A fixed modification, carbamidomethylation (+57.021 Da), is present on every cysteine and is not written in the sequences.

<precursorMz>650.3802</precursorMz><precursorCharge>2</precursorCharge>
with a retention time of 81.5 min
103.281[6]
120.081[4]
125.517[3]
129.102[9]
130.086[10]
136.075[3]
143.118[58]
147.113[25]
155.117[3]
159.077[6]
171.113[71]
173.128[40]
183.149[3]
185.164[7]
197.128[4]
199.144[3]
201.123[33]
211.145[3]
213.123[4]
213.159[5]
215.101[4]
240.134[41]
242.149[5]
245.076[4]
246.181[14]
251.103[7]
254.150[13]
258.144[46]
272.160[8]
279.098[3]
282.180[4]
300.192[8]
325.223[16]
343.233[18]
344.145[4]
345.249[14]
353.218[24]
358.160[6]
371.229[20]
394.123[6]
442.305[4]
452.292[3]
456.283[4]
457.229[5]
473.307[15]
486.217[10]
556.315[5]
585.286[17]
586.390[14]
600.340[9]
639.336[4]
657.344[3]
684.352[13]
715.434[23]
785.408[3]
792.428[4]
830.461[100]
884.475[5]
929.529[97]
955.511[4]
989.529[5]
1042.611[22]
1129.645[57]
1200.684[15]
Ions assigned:
830.46: y7
929.53: y8
171.11: b2
143.12: a2
1129.65: y10
258.14: b3
240.13: b3-H2O
173.13: internal SL-CO
201.12: internal SL
147.11: y1
353.22: b4-H2O
715.43: y6
1042.61: y9
371.23: b4
343.23: a4
473.31: y4
1200.68: y11
586.39: y5
246.18: y2
345.25: y3
254.15: internal ASL-H2O
486.22: internal DELQ
130.09: y1-NH3
129.10: y1-H2O
272.16: internal ASL
300.19: internal SLV
185.16: internal LV-CO
358.16: internal DEL
159.08: internal AS
213.16: internal LV
556.32: y10-H2O²⁺
242.15: internal LQ
457.23: internal LVDE
282.18: internal SLV-H2O
344.15: internal VDE
245.08: internal DE
456.28: y4-NH3
955.51: b9
215.10: internal VD
199.14: internal VV
Top candidate: VASLVDELQVVK
Probability correct: 99%
Chemical formula: C58H102N14O19
Calculated monoisotopic mass: 1298.7446 Da
Mass error: +1.0 ppm
Explained intensity: 86%
Bonds covered: 11 of 11
Protein: Protein kinase domain-containing protein (AXG93_3310s1170, A0A176W0X2)
Position in protein: 752-763
Organism: Marchantia polymorpha

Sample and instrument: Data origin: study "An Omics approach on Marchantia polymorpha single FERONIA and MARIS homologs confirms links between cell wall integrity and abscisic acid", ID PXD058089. Organism(s): Marchantia polymorpha. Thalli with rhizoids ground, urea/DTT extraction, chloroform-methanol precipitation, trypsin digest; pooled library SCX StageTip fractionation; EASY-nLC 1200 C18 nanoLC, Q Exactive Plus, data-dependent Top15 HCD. Sample conditions: run type: fraction series; material: thallus with rhizoids; pooled conditions: Tak-1, Tak-2, Mpfer-1, Mpmri-1; extract: strong cation exchange fractionation; fraction: SCX fraction 5. The digestion used trypsin. Spectra were acquired by HCD fragmentation; the instrument was Q Exactive Plus.